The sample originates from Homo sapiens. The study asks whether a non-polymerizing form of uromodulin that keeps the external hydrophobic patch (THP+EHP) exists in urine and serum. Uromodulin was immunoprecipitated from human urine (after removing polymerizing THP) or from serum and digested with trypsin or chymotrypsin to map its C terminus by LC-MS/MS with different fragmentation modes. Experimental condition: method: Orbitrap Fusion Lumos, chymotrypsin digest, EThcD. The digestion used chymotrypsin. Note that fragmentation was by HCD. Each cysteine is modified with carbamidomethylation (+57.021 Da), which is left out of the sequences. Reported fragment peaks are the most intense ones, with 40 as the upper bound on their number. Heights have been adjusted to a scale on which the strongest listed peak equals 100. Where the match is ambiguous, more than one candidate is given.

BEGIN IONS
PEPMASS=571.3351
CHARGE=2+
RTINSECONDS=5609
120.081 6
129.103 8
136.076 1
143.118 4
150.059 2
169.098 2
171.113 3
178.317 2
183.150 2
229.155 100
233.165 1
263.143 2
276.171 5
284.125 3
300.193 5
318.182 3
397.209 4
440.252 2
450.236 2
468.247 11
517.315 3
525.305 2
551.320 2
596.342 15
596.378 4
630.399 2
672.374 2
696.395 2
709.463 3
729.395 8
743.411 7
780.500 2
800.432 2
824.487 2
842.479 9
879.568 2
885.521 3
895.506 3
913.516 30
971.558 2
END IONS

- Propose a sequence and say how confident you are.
  GLFKPGEIAPL (0.99)

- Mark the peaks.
  120.081,immonium F
143.118,a2
169.098,internal AP
171.113,b2
229.155,y2
276.171,internal FK
284.125,internal PGE
300.193,y3
318.182,b3
397.209,internal PGEI
468.247,internal PGEIA
696.395,y7
729.395,b7
824.487,y8
842.479,b8
885.521,a9
895.506,b9-H2O
913.516,b9
971.558,y9

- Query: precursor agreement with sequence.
  The theoretical m/z is 571.3344, which gives an error of +1.2 ppm.

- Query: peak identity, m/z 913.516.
  m/z 913.516 represents b9, namely the first 9 residues (GLFKPGEIA), charge 1+.

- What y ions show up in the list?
  y2, y3, y7, y8 and y9.